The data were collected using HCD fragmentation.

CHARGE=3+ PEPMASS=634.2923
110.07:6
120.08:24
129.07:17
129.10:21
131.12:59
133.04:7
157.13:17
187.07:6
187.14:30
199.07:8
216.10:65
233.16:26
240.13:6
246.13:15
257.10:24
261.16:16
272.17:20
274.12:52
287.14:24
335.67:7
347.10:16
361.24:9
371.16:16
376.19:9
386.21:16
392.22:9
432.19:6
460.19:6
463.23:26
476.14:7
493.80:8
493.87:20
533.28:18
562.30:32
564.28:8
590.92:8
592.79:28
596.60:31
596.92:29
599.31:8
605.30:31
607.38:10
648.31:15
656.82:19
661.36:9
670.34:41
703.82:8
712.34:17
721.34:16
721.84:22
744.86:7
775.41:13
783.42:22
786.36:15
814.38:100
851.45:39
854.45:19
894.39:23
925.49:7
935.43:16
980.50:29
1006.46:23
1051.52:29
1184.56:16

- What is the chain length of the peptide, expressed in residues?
  17 residues in total.

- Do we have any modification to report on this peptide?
  Yes, the peptide bears carbamidomethylation on C2.

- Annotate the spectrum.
  y2 +PR (272.17), y3 +N (386.21), y4 +F (533.28), y5 +H (670.34), y5^2 (335.67), y6 +L (783.42), y6^2 (392.22), y7 +A (854.45), y8 +A (925.49), y10^2 +SD (564.28), y11 +G (1184.56), y11^2 (592.79), y12^2 +Q (656.82), y13^2 +E (721.34), y15^2 +GE (814.38), y16^2 +C(cam) (894.39), y16^3 (596.60), b2 +LC(cam) (274.12), b4 +GE (460.19), y12-NH3^2 (648.31), y13-H2O^2 (712.34), a2 (246.13), a4 (432.19), int. C(cam)GE (347.10), int. C(cam)GEE (476.14), H immonium (110.07), F immonium (120.08), C(cam) immonium (133.04), y13^2 M+1 (721.84)

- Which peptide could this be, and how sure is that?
  LC(cam)GEEQGSDAALHFNPR
Chance of being right: 99%
Other contenders: none found